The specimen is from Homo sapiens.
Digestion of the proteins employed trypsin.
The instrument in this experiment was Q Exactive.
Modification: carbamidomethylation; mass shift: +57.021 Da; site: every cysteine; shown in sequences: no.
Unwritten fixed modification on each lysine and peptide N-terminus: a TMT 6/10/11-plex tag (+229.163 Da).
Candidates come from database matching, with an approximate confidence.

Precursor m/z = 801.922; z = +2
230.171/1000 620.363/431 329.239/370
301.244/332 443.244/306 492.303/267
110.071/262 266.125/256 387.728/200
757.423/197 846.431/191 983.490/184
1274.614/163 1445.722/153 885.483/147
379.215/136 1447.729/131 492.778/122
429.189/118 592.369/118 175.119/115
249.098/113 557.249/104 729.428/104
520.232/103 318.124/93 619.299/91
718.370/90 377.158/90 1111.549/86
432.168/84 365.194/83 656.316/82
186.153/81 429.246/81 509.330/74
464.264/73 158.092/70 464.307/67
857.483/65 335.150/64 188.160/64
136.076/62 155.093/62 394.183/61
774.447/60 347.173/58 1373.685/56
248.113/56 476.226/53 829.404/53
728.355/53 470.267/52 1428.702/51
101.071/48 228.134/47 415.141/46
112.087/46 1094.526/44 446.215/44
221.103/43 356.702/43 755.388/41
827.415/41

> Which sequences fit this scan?
1) VYQHQVVANCR (99%)

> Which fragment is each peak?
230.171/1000[tag ion] 620.363/431[b3] 329.239/370[b1]
301.244/332[a1] 443.244/306[b5++] 492.303/267[b2]
110.071/262[imm. H] 266.125/256[internal QH] 387.728/200[n/a]
757.423/197[b4] 846.431/191[y7] 983.490/184[y8]
1274.614/163[y10] 1445.722/153[n/a] 885.483/147[b5]
379.215/136[n/a] 1447.729/131[n/a] 492.778/122[b6++]
429.189/118[internal YQH] 592.369/118[a3] 175.119/115[y1]
249.098/113[n/a] 557.249/104[internal YQHQ] 729.428/104[a4]
520.232/103[y4] 318.124/93[y2-NH3] 619.299/91[y5]
718.370/90[y6] 377.158/90[n/a] 1111.549/86[y9]
432.168/84[y3-NH3] 365.194/83[internal HQV] 656.316/82[n/a]
186.153/81[n/a] 429.246/81[n/a] 509.330/74[n/a]
464.264/73[internal HQVV] 158.092/70[y1-NH3] 464.307/67[a2]
857.483/65[a5] 335.150/64[y2] 188.160/64[n/a]
136.076/62[imm. Y] 155.093/62[n/a] 394.183/61[internal QHQ]
774.447/60[n/a] 347.173/58[n/a] 1373.685/56[n/a]
248.113/56[n/a] 476.226/53[n/a] 829.404/53[y7-NH3]
728.355/53[n/a] 470.267/52[n/a] 1428.702/51[n/a]
101.071/48[imm. Q] 228.134/47[internal QV] 415.141/46[n/a]
112.087/46[imm. R-NH3] 1094.526/44[y9-NH3] 446.215/44[n/a]
221.103/43[n/a] 356.702/43[n/a] 755.388/41[n/a]
827.415/41[n/a]

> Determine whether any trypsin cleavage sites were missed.
No missed sites.